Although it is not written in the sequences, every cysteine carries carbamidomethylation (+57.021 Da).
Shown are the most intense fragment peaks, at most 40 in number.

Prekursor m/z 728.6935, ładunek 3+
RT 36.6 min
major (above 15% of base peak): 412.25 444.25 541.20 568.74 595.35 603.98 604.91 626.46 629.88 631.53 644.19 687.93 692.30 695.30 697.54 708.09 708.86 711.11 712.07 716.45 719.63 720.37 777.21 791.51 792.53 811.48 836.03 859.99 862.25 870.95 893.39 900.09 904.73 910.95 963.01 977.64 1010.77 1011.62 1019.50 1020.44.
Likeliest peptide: GMKEEDM(ox)SVIADAFEAALIK
Estimated confidence: 0.50
Lower-ranked matches: GM(ox)KEEDMSVIADAFEAALIK (0.40)
The peaks do not settle the modification site.
Peak annotations (best match): 444.25 (y(4)), 644.19 (y(6)), 791.51 (y(7)), 977.64 (y(9)), 568.74 (b(10)²⁺), 697.54 (b(13)²⁺), 870.95 (b(16)²⁺), 963.01 (b(18)²⁺), 1019.50 (b(19)²⁺), 595.35 (b(11)-H2O²⁺), 792.53 (y(7)+i)

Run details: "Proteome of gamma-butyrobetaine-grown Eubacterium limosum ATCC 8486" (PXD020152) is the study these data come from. Sample organism: Eubacterium limosum. Sample conditions: strain: ATCC 8486; genome: CP019962.1; material: cells; treatment: gamma-butyrobetaine as growth substrate; dose: 50 mM; medium: defined anaerobic low salt medium. Digestion of the proteins employed trypsin. Recorded on Orbitrap Fusion. Low-resolution MS/MS; allow 0.5 m/z on fragment masses.